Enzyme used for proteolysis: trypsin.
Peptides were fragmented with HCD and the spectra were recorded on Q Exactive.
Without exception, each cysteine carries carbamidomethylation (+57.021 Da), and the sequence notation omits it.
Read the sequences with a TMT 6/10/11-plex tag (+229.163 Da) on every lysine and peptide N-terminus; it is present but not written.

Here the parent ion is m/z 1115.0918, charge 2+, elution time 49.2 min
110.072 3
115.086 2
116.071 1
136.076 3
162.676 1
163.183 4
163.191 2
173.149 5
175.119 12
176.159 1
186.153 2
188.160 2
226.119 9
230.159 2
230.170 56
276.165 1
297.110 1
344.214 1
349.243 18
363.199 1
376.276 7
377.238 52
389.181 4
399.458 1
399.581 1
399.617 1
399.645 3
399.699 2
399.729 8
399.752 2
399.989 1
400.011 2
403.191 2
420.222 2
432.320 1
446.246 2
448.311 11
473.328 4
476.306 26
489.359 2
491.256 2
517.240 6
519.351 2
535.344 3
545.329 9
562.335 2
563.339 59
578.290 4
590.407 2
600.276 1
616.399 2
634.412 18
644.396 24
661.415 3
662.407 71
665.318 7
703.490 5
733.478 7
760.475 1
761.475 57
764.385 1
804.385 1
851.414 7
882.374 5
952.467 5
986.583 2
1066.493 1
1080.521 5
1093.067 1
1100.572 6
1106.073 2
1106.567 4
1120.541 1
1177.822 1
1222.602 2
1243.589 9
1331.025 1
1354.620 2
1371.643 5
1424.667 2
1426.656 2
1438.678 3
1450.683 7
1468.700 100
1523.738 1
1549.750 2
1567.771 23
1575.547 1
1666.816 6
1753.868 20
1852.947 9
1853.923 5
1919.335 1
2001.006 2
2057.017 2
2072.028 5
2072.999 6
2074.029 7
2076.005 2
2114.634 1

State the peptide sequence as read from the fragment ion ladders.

The uncharged mass of the precursor at m/z 1115.0918 (2+) is 2228.169 Da.

y ladder, read from the C-terminal end, beginning with water plus a proton (19.018):
y1 175.119: +156.101 = R
y2 276.165: +101.046 = T
y3 363.199: +87.034 = S
y4 420.222: +57.023 = G
y5 491.256: +71.034 = A
y6 578.290: +87.034 = S
y7 665.318: +87.028 = S
y8 764.385: +99.067 = V
y9 851.414: +87.029 = S
y10 952.467: +101.053 = T
y11 1080.521: +128.054 = Q
y12 1243.589: +163.068 = Y
y13 1371.643: +128.054 = Q
y14 1468.700: +97.057 = P
y15 1567.771: +99.071 = V
y? 1753.868: +186.097 = possibly W, or S + V (order not shown)
y? 1852.947: +99.079 = V
From the final y ion to the full peptide (MH+): 376.23 = F with the terminal +229.16

Start at 1.007 (a proton) and follow the b series from the N-terminus:
b1 377.238: +376.231 = F with the terminal +229.16
b2 476.306: +99.068 = V
b3 563.339: +87.033 = S
b4 662.407: +99.068 = V
b5 761.475: +99.068 = V
b7 986.583: +225.108 = possibly P + Q (order not shown)

The match is the peptide FVSVVPQYQTSVSSAGSTR. Its calculated mass is 2228.164 Da.

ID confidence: 99%
Ion assignments: 136.076 is imm. Y, 175.119 is y1+, 226.119 is int(PQ), 230.170 is tag ion, 276.165 is y2+, 349.243 is a1+, 363.199 is y3+, 377.238 is b1+, 389.181 is int(PQY), 403.191 is y4-NH3+, 420.222 is y4+, 448.311 is a2+, 476.306 is b2+, 491.256 is y5+, 517.240 is int(PQYQ), 535.344 is a3+, 545.329 is b3-H2O+, 563.339 is b3+, 578.290 is y6+, 634.412 is a4+, 644.396 is b4-H2O+, 662.407 is b4+, 665.318 is y7+, 733.478 is a5+, 761.475 is b5+, 764.385 is y8+, 851.414 is y9+, 952.467 is y10+, 986.583 is b7+, 1080.521 is y11+, 1106.073 is prec-H2O++, 1106.567 is prec-NH3++, 1243.589 is y12+, 1354.620 is y13-NH3+, 1371.643 is y13+, 1450.683 is y14-H2O+, 1468.700 is y14+, 1549.750 is y15-H2O+, 1567.771 is y15+, 1666.816 is y16+, 1753.868 is y17+, 1852.947 is y18+